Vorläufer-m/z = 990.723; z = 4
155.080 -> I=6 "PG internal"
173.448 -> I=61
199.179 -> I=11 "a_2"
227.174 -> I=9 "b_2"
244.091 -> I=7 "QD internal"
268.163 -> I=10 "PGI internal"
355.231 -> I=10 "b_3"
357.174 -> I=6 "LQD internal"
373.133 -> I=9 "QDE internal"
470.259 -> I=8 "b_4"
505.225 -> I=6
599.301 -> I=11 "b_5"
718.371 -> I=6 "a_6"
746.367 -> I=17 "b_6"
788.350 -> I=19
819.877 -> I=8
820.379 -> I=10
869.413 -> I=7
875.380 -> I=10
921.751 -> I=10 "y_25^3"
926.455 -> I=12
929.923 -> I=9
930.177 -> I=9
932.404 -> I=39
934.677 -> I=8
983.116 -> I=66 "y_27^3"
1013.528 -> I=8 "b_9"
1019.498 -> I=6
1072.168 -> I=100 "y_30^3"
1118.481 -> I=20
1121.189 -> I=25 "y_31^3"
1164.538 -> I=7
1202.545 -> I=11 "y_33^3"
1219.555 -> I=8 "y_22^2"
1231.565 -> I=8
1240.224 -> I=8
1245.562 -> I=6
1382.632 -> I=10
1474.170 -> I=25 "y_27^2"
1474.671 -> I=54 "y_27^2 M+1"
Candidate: LLQDEFPGIPSPLDAAVECH[Oxidation]RGECQAEGVLFFQGDR
Assignment confidence: 20%
Alternatives: LLQDEFPGIPSP[Oxidation]LDAAVECHRGECQAEGVLFFQGDR 5%; LLQDEFPGIP[Oxidation]SPLDAAVECHRGECQAEGVLFFQGDR 5%
The peaks do not settle the modification site.
Observed mass: 3958.863 Da

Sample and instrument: Thiorhodamine-coupled holo-transferrin in D2O PBS ± 5 mM biocytin-hydrazide, illuminated at 590 nm for 15 min or kept dark; trypsin digest, C18 cleanup; nanoLC C18 reversed phase, Orbitrap DDA, HCD; open modification search. Conditions of this sample: organism: Homo sapiens; material: purified holo-transferrin coupled to thiorhodamine singlet oxygen generator; biocytin-hydrazide: none; method: nanoLC reversed phase C18, Orbitrap Fusion Lumos, data-dependent acquisition. Digestion: trypsin. Fragment ions were generated by HCD.